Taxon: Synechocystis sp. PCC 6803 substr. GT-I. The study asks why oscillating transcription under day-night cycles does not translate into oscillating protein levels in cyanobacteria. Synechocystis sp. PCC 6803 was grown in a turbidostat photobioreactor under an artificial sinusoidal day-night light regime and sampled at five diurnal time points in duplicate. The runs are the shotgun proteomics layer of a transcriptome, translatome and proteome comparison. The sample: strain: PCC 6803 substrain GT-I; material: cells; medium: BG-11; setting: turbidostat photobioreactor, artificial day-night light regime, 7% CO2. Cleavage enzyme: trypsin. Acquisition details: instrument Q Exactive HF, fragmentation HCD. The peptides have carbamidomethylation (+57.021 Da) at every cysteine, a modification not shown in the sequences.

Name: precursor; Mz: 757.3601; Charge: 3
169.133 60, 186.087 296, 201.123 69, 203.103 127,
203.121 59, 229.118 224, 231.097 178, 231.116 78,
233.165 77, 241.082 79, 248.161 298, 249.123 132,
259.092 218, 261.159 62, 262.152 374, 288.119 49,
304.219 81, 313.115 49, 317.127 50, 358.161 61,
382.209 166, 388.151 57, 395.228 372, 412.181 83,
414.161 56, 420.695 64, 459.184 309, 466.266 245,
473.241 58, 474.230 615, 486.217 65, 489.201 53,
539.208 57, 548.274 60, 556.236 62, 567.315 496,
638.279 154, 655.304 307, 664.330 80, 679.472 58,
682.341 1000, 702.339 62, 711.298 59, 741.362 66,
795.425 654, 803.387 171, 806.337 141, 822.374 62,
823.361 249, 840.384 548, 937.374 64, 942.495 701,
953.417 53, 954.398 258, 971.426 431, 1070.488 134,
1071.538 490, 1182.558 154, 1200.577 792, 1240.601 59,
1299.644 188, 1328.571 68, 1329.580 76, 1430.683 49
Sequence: TENNPVGQMVEEFLDTAFTK
P(correct): 99%
Modifications: none | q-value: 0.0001 | Protein match: Protease (pqqE, P74305) | Taxon: Synechocystis sp. | Measured neutral mass: 2269.058 Da | Stretches of unproven order: T1-E2, G7-Q8, T19-K20
Peak labels:
186.087 int. GQ
201.123 int. VE-28
203.103 a_2
203.121 int. MV-28
229.118 int. VE
231.097 b_2
231.116 int. MV
233.165 int. FL-28
241.082 int. EE-18
248.161 y_2
249.123 int. FT
259.092 int. EE
261.159 int. FL
288.119 int. DTA
317.127 int. GQM
358.161 int. VEE
382.209 int. PVGQ
395.228 y_3
459.184 b_4
466.266 y_4
489.201 int. MVEE
539.208 b_5-17
556.236 b_5
567.315 y_5
638.279 b_6-17
655.304 b_6
664.330 y_6-18
682.341 y_6
795.425 y_7
822.374 b_8-18
823.361 b_8-17
840.384 b_8
942.495 y_8
953.417 b_9-18
954.398 b_9-17
971.426 b_9
1070.488 b_10
1071.538 y_9
1182.558 y_10-18
1200.577 y_10
1299.644 y_11
1328.571 b_12
1329.580 b_12+i
1430.683 y_12